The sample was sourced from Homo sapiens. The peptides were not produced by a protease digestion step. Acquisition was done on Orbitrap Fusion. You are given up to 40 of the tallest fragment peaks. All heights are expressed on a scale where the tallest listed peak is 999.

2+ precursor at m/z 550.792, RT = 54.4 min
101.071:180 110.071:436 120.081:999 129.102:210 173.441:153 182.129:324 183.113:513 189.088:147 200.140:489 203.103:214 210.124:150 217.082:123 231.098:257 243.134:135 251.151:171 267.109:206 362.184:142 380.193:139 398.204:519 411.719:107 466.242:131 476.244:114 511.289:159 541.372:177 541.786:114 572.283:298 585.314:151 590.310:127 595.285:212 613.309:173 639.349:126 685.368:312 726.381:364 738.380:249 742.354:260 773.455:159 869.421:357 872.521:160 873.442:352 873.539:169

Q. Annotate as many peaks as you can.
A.
398.204: y(3)
511.289: y(4)
639.349: y(5)
726.381: y(6)
873.442: y(7)
243.134: y(2)-H2O
380.193: y(3)-H2O
210.124: b(2)-H2O
572.283: b(5)-H2O
685.368: b(6)-H2O
411.719: b(7)-H2O++
476.244: b(8)-H2O++
101.071: a(1)
200.140: a(2)
541.786: precursor-H2O++
251.151: internal-LH
267.109: internal-HE
466.242: internal-SQLH
110.071: Imm-H
120.081: Imm-F

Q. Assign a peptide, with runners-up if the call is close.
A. QVFSQLHEL
Reliability: 99%

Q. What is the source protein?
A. WD repeat-containing protein 81 (WDR81, Q562E7), residues 1430 to 1438.

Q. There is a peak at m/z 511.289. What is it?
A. Assignment for m/z 511.289: y(4), i.e. the last 4 residues (LHEL), charge 1+.

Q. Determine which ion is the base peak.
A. You are looking at Imm-F at m/z 120.081, which corresponds to the immonium ion of phenylalanine.

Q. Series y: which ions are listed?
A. y3, y4, y5, y6 and y7.